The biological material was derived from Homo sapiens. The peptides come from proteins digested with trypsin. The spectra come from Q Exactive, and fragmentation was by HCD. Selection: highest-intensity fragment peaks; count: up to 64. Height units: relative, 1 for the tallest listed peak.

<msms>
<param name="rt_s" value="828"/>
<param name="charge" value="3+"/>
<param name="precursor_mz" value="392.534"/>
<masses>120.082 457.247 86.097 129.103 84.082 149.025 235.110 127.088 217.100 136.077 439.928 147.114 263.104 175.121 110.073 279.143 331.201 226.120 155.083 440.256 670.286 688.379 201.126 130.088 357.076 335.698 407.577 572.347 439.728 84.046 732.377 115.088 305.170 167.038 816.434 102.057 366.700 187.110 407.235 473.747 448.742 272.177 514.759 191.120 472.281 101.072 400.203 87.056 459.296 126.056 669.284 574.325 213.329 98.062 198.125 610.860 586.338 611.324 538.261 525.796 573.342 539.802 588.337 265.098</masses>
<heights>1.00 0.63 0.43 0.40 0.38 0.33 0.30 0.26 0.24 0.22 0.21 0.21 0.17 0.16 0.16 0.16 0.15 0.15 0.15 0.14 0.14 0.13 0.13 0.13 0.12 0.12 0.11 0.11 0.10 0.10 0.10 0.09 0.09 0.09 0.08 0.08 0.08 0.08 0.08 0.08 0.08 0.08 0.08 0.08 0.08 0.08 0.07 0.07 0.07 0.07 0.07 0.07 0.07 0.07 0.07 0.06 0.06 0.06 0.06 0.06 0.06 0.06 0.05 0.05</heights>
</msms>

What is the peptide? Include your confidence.
FDPQNDKPSK (0.99)

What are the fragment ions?
immonium Q-NH3 = 84.05, immonium K-NH3 = 84.08, immonium N = 87.06, immonium Q = 101.07, immonium F = 120.08, y1-H2O = 129.10, y1-NH3 = 130.09, y1 = 147.11, a2 = 235.11, b2 = 263.10, y3 = 331.20, y7-NH3++ = 400.20, y8++ = 457.25, y4 = 459.30, y9++ = 514.76, y5 = 574.33, y6 = 688.38, y7 = 816.43

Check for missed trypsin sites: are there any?
No missed cleavages.

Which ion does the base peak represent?
You are looking at immonium F at m/z 120.082, which corresponds to the immonium ion of phenylalanine.